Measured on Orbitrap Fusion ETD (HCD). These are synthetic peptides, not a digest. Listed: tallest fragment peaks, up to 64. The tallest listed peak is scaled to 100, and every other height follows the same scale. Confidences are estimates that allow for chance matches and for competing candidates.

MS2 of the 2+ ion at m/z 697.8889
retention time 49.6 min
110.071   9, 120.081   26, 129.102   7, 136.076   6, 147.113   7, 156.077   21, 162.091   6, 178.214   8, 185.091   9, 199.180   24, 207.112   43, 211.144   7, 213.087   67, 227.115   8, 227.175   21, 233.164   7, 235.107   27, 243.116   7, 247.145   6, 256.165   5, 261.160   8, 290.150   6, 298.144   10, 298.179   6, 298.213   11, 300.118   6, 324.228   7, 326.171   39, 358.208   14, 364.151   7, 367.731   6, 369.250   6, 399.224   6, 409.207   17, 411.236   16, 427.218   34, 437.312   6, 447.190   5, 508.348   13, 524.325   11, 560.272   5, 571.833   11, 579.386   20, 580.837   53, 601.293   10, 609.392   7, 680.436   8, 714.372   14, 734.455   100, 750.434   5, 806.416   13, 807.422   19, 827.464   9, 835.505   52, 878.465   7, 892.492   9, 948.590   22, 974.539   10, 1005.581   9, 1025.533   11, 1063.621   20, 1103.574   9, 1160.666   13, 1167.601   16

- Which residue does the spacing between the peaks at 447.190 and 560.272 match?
  Difference 113.082, in line with leucine or isoleucine (L/I) (residue mass 113.084).

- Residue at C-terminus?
  H = histidine.

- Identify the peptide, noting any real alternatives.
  {"FSPDITPIILAAH": "99%"}

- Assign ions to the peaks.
  156.077 -> y1, 227.115 -> y2, 411.236 -> y4, 734.455 -> y7, 367.731 -> y7(2+), 835.505 -> y8, 948.590 -> y9, 1063.621 -> y10, 1160.666 -> y11, 580.837 -> y11(2+), 235.107 -> b2, 447.190 -> b4, 560.272 -> b5, 571.833 -> y11-H2O(2+), 207.112 -> a2, 185.091 -> internal SP, 199.180 -> internal II-CO, 211.144 -> internal PI, 213.087 -> internal PD, 227.175 -> internal II, 256.165 -> internal LAA, 298.213 -> internal ILA, 300.118 -> internal SPD, 324.228 -> internal PII, 326.171 -> internal PDI, 369.250 -> internal ILAA, 427.218 -> internal PDIT, 437.312 -> internal PIIL, 508.348 -> internal PIILA, 579.386 -> internal PIILAA, 110.071 -> imm H, 120.081 -> imm F

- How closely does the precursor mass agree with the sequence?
  The error is +1.9 ppm, given a calculated m/z of 697.8876.

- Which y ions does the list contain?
  y1, y2, y4, y7, y8, y9, y10 and y11.

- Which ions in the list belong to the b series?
  b2, b4 and b5.